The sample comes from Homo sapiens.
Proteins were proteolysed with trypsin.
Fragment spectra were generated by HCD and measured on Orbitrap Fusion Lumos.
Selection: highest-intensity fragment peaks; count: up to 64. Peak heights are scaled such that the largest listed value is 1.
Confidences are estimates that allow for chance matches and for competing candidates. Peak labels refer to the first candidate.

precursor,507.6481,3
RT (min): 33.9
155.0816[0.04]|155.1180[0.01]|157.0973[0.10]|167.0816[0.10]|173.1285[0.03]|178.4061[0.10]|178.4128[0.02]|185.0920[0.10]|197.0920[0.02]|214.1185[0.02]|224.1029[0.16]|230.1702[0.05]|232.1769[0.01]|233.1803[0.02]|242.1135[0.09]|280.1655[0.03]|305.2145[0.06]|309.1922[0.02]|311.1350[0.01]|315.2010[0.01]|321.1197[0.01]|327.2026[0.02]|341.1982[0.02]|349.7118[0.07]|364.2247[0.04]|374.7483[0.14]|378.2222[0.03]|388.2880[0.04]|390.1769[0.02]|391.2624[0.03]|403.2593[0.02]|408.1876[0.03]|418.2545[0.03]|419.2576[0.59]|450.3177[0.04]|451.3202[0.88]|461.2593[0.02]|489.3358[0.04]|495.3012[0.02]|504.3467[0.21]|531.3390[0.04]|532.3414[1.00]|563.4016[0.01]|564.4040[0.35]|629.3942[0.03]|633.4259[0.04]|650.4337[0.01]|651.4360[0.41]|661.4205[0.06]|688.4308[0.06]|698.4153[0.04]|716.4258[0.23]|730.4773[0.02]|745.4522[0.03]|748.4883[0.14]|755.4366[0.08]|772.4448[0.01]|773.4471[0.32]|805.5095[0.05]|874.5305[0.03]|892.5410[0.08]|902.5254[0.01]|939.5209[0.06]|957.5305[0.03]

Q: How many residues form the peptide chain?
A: The peptide is 9 residues long.

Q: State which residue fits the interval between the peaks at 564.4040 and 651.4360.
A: That is a gap of 87.0320, so it matches serine (S) (residue mass 87.0320).

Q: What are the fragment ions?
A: 451.3202: y1 +K(tmtpro), 564.4040: y2 +L, 651.4360: y3 +S, 748.4883: y4 +P, 374.7483: y4^2, 805.5095: y5 +G, 403.2593: y5^2, 892.5410: y6 +S, 495.3012: y7^2 +P, 419.2576: b1 +(tmtpro)-N, 532.3414: b2 +L, 629.3942: b3 +P, 716.4258: b4 +S, 773.4471: b5 +G, 957.5305: b7 +PS, 633.4259: y3-H2O, 730.4773: y4-H2O, 874.5305: y6-H2O, 698.4153: b4-H2O, 755.4366: b5-H2O, 939.5209: b7-H2O, 391.2624: a1, 504.3467: a2, 688.4308: a4, 745.4522: a5, 155.0816: GP internal, 157.0973: PS-CO internal, 167.0816: PS-H2O internal, 185.0920: PS internal, 224.1029: PSG-H2O internal, 242.1135: PSG internal, 305.2145: intact tag

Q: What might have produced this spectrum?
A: (tmtpro)-NLPSGPSLK(tmtpro) [0.99]

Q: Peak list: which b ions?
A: b1, b2, b3, b4, b5 and b7.

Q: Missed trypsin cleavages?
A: The peptide contains none.

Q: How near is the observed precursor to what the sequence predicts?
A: The computed m/z is 507.6479; the error is therefore +0.4 ppm.